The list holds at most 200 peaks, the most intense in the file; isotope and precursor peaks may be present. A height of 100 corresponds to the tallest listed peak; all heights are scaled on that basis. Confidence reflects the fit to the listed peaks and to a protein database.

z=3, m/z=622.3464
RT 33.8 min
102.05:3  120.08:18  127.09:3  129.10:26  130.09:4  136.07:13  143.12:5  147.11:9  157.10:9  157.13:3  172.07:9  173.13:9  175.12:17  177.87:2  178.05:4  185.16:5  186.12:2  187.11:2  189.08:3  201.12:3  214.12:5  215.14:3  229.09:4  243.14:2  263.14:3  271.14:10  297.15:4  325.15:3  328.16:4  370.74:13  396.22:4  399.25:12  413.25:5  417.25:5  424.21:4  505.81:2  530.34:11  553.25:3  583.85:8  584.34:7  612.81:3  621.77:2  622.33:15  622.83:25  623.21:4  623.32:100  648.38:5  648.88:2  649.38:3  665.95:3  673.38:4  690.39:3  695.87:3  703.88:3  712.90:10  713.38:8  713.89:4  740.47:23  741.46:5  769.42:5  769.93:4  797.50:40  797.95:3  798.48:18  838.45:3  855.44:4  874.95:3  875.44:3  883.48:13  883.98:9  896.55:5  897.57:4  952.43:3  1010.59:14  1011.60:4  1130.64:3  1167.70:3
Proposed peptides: {"VGNGLEEGVNVGPIINKR": "confident, 99%"}
Mods: none | Monoisotopic mass: 1864.0167 Da | Error: +0.4 ppm | Matched intensity: 47% | Cleavages seen: 14 of 17 | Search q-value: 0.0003 | Organism: Bacillus subtilis | Measured neutral mass: 1864.017 Da | Order not fixed by the main ion series: G8-V9, P13-I14, N16-K17
Identified fragments:
y7	797.50
a2	129.10
y6	740.47
y1	175.12
y9	1010.59
y17^2	883.48
y6^2	370.74
y7^2	399.25
y4	530.34
y13^2	712.90
b3	271.14
y17^2 M+1	883.98
b2	157.10
internal-GN	172.07
y11^2	583.85
y8	896.55
y3	417.25
internal-VN	214.12
y12^2	648.38
y14^2	769.42
y9 M+1	1011.60
y14^2 M+1	769.93
b4	328.16
b5-17	424.21
internal-GNG	229.09
y12^2 M+2	649.38
y13-18^2	703.88
b10-17	952.43
y17-17^2	874.95
y15^2	797.95
b6-17	553.25
imm. E	102.05
y12^2 M+1	648.88
y9^2	505.81
internal-VN-28	186.12

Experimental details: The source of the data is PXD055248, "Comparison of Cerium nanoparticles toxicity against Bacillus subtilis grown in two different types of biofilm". This sample is of Bacillus subtilis origin. Sample details: strain: NCIB3610. Digest: trypsin. The measurements were made on Q Exactive.